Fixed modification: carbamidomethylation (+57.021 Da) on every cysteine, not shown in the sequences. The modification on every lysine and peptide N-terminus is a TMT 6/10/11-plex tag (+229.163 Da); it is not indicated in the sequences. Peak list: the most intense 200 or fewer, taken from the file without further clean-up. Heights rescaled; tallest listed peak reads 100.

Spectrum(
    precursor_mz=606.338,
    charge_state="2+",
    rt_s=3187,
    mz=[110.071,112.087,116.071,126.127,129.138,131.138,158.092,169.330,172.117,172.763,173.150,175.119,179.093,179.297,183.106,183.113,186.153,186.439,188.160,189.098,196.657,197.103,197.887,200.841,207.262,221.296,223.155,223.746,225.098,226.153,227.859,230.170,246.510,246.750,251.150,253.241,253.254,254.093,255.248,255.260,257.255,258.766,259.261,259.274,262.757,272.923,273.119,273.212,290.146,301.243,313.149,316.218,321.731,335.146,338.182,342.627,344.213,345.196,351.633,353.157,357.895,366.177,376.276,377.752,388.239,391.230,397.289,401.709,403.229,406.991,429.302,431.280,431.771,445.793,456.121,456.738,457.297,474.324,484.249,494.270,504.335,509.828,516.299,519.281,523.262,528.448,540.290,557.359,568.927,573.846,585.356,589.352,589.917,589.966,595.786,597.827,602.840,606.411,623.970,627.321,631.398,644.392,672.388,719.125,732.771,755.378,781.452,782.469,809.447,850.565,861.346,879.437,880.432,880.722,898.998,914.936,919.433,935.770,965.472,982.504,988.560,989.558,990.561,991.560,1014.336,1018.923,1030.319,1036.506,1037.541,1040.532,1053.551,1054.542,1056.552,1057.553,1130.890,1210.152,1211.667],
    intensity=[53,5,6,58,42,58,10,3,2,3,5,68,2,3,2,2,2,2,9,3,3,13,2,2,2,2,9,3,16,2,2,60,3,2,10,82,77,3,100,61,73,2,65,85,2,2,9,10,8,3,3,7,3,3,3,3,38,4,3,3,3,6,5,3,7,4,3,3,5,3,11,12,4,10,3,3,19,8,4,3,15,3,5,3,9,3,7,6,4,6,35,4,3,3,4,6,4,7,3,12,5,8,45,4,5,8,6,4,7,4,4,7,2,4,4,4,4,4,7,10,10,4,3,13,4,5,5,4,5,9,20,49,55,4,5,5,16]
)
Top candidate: NLQSHLDR
Chance of being right: 99%
Also possible: nothing close
Modifications: only the fixed ones
Elemental formula: C48[13C]4H87N16[15N]O16
Monoisotopic mass: 1210.6621 Da
Matched intensity: 36%
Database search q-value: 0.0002
Protein match: Vitellogenin (MGAL_10B083961, A0A8B6F3S5)
Position in protein: 1450-1457
Precursor neutral mass: 1210.661 Da
Order not shown by the fragments: none
Annotated peaks: 175.119 y1 | 230.170 whole tag | 131.138 reporter | 126.127 reporter | 110.071 Imm-H | 672.388 b4 | 129.138 reporter | 344.213 b1 | 585.356 b3 | 457.297 b2 | 1211.667 parent | 627.321 y5 | 429.302 a2 | 158.092 y1-17 | 523.262 y4-17 | 273.119 y2-17 | 644.392 a4 | 290.146 y2 | 755.378 y6 | 809.447 b5 | 316.218 a1 | 540.290 y4 | 366.177 int(HLD) | 781.452 a5 | 557.359 a3 | 597.827 parent-17(2+) | 112.087 Imm-R-17 | 403.229 y3 | 353.157 int(QSH) | 519.281 b7(2+) | 338.182 int(SHL) | 335.146 int(QSH-18)

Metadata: The material is from Mytilus galloprovincialis. The sample: material: oocytes; multiplexed conditions: seawater control, DMSO 1.5 M, ethylene glycol 1.5 M, each cryoprotectant with flash freezing or monitored slow freezing; fraction: 5. Enzymatic digestion was performed using trypsin. Spectra were acquired on LTQ Orbitrap Elite.